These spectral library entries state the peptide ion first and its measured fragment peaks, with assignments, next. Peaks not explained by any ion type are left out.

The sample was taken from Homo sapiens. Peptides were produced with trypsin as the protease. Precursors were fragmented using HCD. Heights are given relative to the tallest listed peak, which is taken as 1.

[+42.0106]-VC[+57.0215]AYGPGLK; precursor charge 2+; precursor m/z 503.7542
m/z 114.091: 1.000 "a1"
m/z 865.422: 0.675 "y8"
m/z 705.392: 0.599 "y7"
m/z 634.353: 0.344 "y6"
m/z 471.292: 0.324 "y5"
m/z 414.269: 0.171 "y4"
m/z 274.122: 0.169 "a2"
m/z 147.112: 0.154 "y1"
m/z 302.116: 0.141 "b2"
m/z 133.043: 0.129 "immonium C(cam)"
m/z 129.102: 0.094 "y1-H2O"
m/z 373.156: 0.076 "b3"
m/z 136.076: 0.074 "immonium Y"
m/z 204.080: 0.061 "int. C[+57.0215]A-CO"
m/z 130.086: 0.056 "y1-NH3"
m/z 232.076: 0.051 "int. C[+57.0215]A"
m/z 433.217: 0.046 "y8 2+"
Probability: 99%

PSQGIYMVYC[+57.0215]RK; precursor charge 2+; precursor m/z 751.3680
m/z 1019.476: 1.000 "y7"
m/z 1189.577: 0.565 "y9"
m/z 856.411: 0.451 "y6"
m/z 370.172: 0.371 "b4"
m/z 295.138: 0.301 "b3-H2O"
m/z 725.370: 0.293 "y5"
m/z 650.815: 0.289 "y10-NH3 2+"
m/z 626.308: 0.271 "y4"
m/z 455.262: 0.232 "a5"
m/z 702.839: 0.225 "y11 2+"
m/z 659.324: 0.214 "y10 2+"
m/z 1404.662: 0.211 "y11"
m/z 1132.565: 0.193 "y8"
m/z 463.244: 0.124 "y3"
m/z 483.254: 0.114 "b5"
m/z 313.151: 0.107 "b3"
m/z 303.212: 0.092 "y2"
m/z 1317.631: 0.080 "y10"
m/z 273.119: 0.072 "int. SQG"
m/z 185.091: 0.068 "b2"
Probability: 99%